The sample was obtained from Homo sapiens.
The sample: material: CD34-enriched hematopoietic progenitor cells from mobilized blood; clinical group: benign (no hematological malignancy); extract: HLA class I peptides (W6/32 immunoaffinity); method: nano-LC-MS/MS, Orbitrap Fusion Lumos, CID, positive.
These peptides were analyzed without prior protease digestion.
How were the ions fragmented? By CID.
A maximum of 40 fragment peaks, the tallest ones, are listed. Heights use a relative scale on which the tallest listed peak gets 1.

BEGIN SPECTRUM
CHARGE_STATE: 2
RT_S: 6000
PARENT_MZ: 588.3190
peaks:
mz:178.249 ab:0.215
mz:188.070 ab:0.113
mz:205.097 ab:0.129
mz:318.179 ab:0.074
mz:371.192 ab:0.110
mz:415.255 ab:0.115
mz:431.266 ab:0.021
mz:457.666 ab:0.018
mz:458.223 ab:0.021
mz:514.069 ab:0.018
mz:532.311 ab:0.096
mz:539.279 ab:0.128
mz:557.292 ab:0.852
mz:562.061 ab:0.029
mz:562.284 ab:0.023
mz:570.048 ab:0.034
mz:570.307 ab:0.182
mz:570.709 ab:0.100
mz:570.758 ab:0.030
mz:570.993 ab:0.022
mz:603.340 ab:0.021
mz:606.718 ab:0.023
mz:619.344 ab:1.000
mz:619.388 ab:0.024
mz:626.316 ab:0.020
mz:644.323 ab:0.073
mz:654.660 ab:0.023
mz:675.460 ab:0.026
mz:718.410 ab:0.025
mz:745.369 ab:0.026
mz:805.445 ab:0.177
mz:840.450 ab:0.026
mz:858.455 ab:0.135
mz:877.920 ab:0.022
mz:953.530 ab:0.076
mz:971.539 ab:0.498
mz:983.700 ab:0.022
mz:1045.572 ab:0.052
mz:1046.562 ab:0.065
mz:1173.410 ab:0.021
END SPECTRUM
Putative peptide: GLAESVSTLIW, 0.99
Elemental formula: C54H86N12O17; Theoretical neutral mass: 1174.6234 Da; Mass error: +0.0 ppm; Backbone bonds with an ion: 7 of 10; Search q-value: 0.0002; Source protein: IST1 homolog (IST1, P53990); Residues: 95-105; Taxon: Homo sapiens; Precursor neutral mass: 1174.623 Da
Ions assigned: y1 205.097, y2 318.179, b4 371.192, internal STLI 415.255, y3 431.266, b5 458.223, y4 532.311, b6-H2O 539.279, b6 557.292, y5 619.344, b7-H2O 626.316, b7 644.323, y6 718.410, b8 745.369, y7 805.445, b9-H2O 840.450, b9 858.455, b10-H2O 953.530, b10 971.539